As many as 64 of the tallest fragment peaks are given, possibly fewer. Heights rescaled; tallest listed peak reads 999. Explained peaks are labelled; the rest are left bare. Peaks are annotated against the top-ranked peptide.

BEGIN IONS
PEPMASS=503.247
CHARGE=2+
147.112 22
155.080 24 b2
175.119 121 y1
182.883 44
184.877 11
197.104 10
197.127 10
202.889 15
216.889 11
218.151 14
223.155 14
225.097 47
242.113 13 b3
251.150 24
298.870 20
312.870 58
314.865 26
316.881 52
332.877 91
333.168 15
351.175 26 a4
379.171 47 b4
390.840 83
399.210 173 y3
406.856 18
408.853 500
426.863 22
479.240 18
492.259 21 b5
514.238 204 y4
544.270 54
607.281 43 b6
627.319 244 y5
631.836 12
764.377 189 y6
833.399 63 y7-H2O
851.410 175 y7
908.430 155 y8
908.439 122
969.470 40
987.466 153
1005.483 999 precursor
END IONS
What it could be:
1) PGSHLDSHR [99%]
PTMs: none | Share of listed intensity explained: 62% | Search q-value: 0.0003 | Protein: Drebrin (DBN1, Q16643) | Taxon: Homo sapiens | Measured neutral mass: 1004.479 Da | Order taken from the database: S7-H8

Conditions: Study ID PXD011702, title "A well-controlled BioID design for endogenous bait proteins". The specimen is from Homo sapiens. Sample details: strain: HCT116; material: cells; treatment: doxorubicin and biotin; dose: doxorubicin 1 µM; biotin 50 µM; time: 24 h; medium: McCoy's 5A with dialyzed FBS; extract: streptavidin enrichment of biotinylated proteins. The proteins underwent trypsin digestion. Tandem mass spectra were obtained on Q Exactive. These are deconvoluted peaks, so an ion of higher charge, the precursor included, can appear at its 1+ m/z.